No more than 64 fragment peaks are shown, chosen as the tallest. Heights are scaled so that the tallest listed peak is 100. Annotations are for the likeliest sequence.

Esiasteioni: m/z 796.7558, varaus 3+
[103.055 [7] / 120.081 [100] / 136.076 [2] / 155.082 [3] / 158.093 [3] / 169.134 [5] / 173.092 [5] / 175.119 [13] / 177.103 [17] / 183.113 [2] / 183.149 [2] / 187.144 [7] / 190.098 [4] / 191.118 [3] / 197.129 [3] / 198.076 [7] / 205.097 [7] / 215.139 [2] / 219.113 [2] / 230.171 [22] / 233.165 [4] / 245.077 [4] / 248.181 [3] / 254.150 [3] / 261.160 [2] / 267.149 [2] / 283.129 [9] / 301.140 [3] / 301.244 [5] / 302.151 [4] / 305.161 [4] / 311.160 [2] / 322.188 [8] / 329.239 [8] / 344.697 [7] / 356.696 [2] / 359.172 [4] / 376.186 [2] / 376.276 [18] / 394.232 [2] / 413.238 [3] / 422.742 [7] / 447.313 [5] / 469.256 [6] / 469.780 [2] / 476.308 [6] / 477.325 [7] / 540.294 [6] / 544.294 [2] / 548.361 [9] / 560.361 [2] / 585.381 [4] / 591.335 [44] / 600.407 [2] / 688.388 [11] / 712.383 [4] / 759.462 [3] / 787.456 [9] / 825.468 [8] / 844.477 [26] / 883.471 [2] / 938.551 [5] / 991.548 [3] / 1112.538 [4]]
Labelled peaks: [(175.12, "y(1)"), (322.19, "y(2)"), (469.26, "y(3)"), (540.29, "y(4)"), (883.47, "y(7)"), (1112.54, "y(10)"), (329.24, "b(1)"), (476.31, "b(2)"), (591.34, "b(3)"), (688.39, "b(4)"), (787.46, "b(5)"), (844.48, "b(6)"), (991.55, "b(7)"), (158.09, "y(1)-NH3"), (305.16, "y(2)-NH3"), (301.24, "a(1)"), (759.46, "a(5)"), (155.08, "AT-H2O internal"), (169.13, "PV-CO internal"), (173.09, "AT internal"), (177.10, "GF-CO internal"), (187.14, "TL-CO internal"), (191.12, "FA-CO internal"), (197.13, "PV internal"), (205.10, "GF internal"), (215.14, "TL internal"), (219.11, "FA internal"), (245.08, "DE internal"), (254.15, "PVG internal"), (120.08, "imm F"), (230.17, "cleaved tag")]
Candidates:
- [TMT6plex]-VFDPVGFATLGGDETLAFFR (0.99)
Chemical formula: C110[13C]4H167N24[15N]O31
Calculated mass: 2387.2364 Da
Error: +3.8 ppm
Bonds covered: 13 of 19
Precursor neutral mass: 2387.246 Da

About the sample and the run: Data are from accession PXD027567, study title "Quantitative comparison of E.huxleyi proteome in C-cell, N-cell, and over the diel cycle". Sampled organism(s): Emiliania huxleyi. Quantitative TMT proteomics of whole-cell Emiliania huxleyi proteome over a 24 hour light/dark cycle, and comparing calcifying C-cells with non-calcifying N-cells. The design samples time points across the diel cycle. Cleavage enzyme: trypsin. MS/MS on Q Exactive HF, fragmentation by HCD.